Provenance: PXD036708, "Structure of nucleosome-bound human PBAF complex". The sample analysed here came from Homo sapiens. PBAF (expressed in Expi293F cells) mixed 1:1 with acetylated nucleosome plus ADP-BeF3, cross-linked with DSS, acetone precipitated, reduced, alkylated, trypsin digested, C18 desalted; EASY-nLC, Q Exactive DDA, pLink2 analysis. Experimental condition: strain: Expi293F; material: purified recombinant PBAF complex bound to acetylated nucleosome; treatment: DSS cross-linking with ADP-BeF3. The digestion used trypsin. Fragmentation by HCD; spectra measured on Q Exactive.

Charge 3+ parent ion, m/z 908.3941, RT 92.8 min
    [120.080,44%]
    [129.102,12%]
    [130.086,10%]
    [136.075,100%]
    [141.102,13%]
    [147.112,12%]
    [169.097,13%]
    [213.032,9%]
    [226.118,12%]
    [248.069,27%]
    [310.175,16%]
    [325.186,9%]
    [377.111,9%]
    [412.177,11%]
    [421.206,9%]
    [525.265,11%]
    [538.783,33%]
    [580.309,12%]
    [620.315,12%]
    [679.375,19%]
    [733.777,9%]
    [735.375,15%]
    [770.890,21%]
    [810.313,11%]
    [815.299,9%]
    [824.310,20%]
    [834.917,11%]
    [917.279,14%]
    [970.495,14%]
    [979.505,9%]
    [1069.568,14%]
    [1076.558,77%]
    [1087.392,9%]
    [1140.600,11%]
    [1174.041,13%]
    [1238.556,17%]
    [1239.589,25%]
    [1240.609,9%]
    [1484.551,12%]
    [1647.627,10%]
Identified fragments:
147.112: y1
310.175: y2
979.505: y8
1076.558: y9
538.783: y9^2+
620.315: y10^2+
1174.041: y20^2+
1238.556: y21^2+
248.069: b2
377.111: b3
917.279: b8
1087.392: b10
1484.551: b13
1647.627: b14
129.102: y1-H2O
130.086: y1-NH3
421.206: y3-H2O
141.102: int PA-CO
169.097: int PA
525.265: int PAENL
120.080: immonium F
136.075: immonium Y
Candidate: SC[+57.0215]ETSSQDLGFSYYPAENLIEYK plus a sodium ion in place of a proton (+21.982 Da), site not determined, probability 0.40